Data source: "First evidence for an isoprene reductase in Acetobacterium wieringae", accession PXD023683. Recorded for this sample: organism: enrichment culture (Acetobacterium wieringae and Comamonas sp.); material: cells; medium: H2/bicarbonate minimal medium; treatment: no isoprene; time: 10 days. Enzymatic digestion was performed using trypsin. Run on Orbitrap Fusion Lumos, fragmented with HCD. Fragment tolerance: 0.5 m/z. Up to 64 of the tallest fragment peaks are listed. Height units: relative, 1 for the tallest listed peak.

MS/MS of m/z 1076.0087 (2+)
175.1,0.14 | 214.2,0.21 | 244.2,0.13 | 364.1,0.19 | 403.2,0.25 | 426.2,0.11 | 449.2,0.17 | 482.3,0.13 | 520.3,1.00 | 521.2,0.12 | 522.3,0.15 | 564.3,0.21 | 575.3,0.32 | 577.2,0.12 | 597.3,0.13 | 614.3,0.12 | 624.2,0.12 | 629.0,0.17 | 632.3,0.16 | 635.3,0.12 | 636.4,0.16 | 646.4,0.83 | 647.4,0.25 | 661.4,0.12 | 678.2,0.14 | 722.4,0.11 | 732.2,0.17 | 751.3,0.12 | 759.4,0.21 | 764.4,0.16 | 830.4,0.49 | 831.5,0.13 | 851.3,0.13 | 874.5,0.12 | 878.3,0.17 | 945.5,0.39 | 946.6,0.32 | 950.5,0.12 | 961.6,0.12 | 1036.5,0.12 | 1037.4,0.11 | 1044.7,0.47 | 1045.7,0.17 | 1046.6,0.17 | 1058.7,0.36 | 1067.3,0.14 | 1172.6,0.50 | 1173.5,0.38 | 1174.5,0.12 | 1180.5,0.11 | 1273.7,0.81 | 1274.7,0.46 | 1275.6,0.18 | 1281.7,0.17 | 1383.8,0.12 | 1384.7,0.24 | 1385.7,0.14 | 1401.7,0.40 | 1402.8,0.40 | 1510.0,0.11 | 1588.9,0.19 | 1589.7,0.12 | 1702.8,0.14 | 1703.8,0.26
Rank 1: VTTM(ox)DWQTQVDAIAGDVER
Reliability: 99%
PTMs: oxidation on M4 | Mass error: +3.6 ppm | Intensity explained: 56% | Bonds covered: 13 of 18 | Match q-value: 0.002 | Residues whose order the peaks leave open: V1-M4, G15-D16, V17-E18
Explained peaks: 175.1 [y1+] | 403.2 [y3+] | 449.2 [b4+] | 564.3 [b5+] | 575.3 [y5+] | 646.4 [y6+] | 647.4 [y6+ isotope] | 722.4 [a6+] | 759.4 [y7+] | 830.4 [y8+] | 831.5 [y8+ isotope] | 878.3 [b7+] | 945.5 [y9+] | 961.6 [b8-H2O+] | 1044.7 [y10+] | 1045.7 [y10+ isotope] | 1067.3 [precursor-H2O++] | 1172.6 [y11+] | 1173.5 [y11+ isotope] | 1273.7 [y12+] | 1274.7 [y12+ isotope] | 1383.8 [y13-H2O+] | 1384.7 [y13-NH3+] | 1385.7 [y13-NH3+ isotope] | 1401.7 [y13+] | 1402.8 [y13+ isotope] | 1702.8 [y15+]